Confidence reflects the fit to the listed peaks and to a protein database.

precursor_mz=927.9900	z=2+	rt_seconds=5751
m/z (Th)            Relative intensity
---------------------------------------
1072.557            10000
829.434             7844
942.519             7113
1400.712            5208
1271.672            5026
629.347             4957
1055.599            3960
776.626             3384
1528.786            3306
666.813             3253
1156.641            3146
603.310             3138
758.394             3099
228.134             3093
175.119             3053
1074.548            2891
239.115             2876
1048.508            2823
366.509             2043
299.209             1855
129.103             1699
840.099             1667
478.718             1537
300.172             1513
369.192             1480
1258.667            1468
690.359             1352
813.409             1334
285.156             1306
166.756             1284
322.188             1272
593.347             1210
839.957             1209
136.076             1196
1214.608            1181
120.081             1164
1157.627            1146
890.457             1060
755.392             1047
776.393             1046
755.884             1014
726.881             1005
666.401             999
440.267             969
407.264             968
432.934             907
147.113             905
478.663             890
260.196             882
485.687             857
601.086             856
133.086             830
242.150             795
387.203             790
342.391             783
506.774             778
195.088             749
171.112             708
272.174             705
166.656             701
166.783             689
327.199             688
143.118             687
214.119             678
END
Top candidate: IGGVQQ[+0.9840]DTILAEGLHFR
Reliability: almost certain, 98%
Modifications: deamidation on Q6; Chemical formula: C82H131N23O26; Calculated mass: 1853.9636 Da; Explained intensity: 46%; From protein: Prohibitin-2 (PHB2, Q99623); Protein positions: 55-71; Species: Homo sapiens; Measured neutral mass: 1853.965 Da
Fragment annotation: y7 = 829.434 | y8 = 942.519 | y12 = 1400.712 | y11 = 1271.672 | y5 = 629.347 | y9 = 1055.599 | y13 = 1528.786 | y10 = 1156.641 | y6 = 758.394 | b3 = 228.134 | y1 = 175.119 | a4 = 299.209 | internal GVQ = 285.156 | y2 = 322.188 | imm F = 120.081 | y13-H2O++ = 755.884 | b2 = 171.112 | b4 = 327.199 | a2 = 143.118 | internal GGV = 214.119

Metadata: The sample was sourced from Homo sapiens. Proteins were subjected to digestion with trypsin. Which fragmentation method? HCD.